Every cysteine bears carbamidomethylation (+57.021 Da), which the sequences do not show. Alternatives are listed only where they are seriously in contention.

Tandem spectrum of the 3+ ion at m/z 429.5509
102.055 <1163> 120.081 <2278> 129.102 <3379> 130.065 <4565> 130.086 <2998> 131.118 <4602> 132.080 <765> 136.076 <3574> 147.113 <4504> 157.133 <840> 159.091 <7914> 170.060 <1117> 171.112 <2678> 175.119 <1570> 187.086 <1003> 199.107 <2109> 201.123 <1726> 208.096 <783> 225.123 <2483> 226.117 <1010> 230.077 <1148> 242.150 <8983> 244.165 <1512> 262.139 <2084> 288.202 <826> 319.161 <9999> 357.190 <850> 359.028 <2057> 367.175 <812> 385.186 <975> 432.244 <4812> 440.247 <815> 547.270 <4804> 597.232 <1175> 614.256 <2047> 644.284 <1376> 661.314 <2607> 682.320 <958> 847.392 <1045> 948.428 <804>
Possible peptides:
1) LQPTWNDLGDK: 99%
Modified residues: none | Theoretical neutral mass: 1285.6303 Da | Precursor mass error: +0.5 ppm | Explained intensity: 68% | Protein: Thioredoxin domain-containing protein 5 (TXNDC5, Q8NBS9) | Position in protein: 95-105 | Protein's organism: Homo sapiens | Neutral mass: 1285.631 Da
Marked peaks:
- y1-H2O, 129.102
- y1-NH3, 130.086
- y1, 147.113
- immonium W, 159.091
- int LG, 171.112
- int PT, 199.107
- b2-NH3, 225.123
- int QP, 226.117
- int ND, 230.077
- b2, 242.150
- y2, 262.139
- y3, 319.161
- int PTW-H2O, 367.175
- int PTW, 385.186
- y4, 432.244
- b4, 440.247
- y5, 547.270
- int PTWND, 614.256
- y6-NH3, 644.284
- y6, 661.314
- y7, 847.392

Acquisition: Sampled organism(s): Homo sapiens. Proteolysis was carried out with trypsin. Tandem mass spectra were obtained by HCD.